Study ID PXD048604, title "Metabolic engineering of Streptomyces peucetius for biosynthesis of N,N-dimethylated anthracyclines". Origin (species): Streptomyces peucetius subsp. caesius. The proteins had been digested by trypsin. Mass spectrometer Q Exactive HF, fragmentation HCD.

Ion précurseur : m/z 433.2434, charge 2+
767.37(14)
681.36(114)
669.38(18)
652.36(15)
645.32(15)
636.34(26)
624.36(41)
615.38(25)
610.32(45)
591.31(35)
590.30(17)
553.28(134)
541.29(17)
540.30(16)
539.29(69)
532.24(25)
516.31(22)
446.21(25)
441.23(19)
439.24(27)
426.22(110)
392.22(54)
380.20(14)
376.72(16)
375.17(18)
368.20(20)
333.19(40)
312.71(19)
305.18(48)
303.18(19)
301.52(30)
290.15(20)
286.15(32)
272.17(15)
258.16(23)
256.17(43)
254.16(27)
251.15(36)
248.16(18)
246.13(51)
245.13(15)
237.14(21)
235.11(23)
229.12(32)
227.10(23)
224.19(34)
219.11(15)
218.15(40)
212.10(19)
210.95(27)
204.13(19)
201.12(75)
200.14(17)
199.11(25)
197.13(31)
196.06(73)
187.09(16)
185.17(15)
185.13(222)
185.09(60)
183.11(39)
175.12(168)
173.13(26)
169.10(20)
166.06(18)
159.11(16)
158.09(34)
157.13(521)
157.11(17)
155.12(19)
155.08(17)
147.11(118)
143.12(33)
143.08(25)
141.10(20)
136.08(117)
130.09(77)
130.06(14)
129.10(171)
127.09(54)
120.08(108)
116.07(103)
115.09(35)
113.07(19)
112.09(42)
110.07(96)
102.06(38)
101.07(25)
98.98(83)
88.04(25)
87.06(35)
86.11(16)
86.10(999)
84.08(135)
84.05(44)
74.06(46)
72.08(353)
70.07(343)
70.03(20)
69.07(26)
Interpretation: ALAAFSSAK
Certainty: confident, 99%
Modified residues: none
Theoretical neutral mass: 864.4705 Da
Error: +2.0 ppm
Intensity explained: 46%
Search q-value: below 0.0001
From protein: histidine kinase (OGH68_26245, A0ABY6IC89)
Location: 265-273
Measured neutral mass: 864.472 Da
Assignments:
86.10,Imm-L/I
157.13,a2
185.13,b2
129.10,y1-H2O
84.08,Imm-K-NH3
147.11,y1
681.36,y7
120.08,Imm-F
130.09,y1-NH3
201.12,y2-NH3
392.22,y4
305.18,y3
610.32,y6
256.17,b3
218.15,y2
115.09,internal-AA-CO
143.08,internal-AA
235.11,internal-FS
290.15,internal-AAF
200.14,y2-H2O
219.11,internal-AF